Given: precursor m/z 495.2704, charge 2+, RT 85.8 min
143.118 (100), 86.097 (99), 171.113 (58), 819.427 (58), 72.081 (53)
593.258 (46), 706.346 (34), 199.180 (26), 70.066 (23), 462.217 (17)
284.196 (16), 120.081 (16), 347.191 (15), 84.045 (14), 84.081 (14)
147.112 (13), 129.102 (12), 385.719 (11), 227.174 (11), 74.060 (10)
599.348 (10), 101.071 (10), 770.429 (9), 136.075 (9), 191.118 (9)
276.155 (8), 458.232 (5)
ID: AVLLMDAEK [99%]
PTMs: none; Elemental formula: C43H76N10O14S; Mass error: -0.1 ppm; Share of listed intensity explained: 84%; Bonds covered: 7 of 8; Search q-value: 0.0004
Peak identities:
  147.11 y1 +K
  276.16 y2 +E
  347.19 y3 +A
  462.22 y4 +D
  593.26 y5 +M
  706.35 y6 +L
  819.43 y7 +L
  171.11 b2 +AV
  284.20 b3 +L
  129.10 y1-H2O
  143.12 a2
  199.18 int. LL-CO
  227.17 int. LL
  72.08 imm(V)
  84.05 imm(E-H2O)
  84.08 imm(K-NH3)
  86.10 imm(L/I)

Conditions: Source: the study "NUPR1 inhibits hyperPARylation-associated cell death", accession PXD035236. The specimen is from Homo sapiens. Experimental condition: strain: MiaPaCa-2; material: cell lysate immunoprecipitate; treatment: glucose starvation; time: 24 h; extract: anti-GFP immunoprecipitation (GFP-Trap). The protein sample was treated with trypsin for digestion. Fragmentation was carried out by HCD, with Q Exactive Plus as the instrument.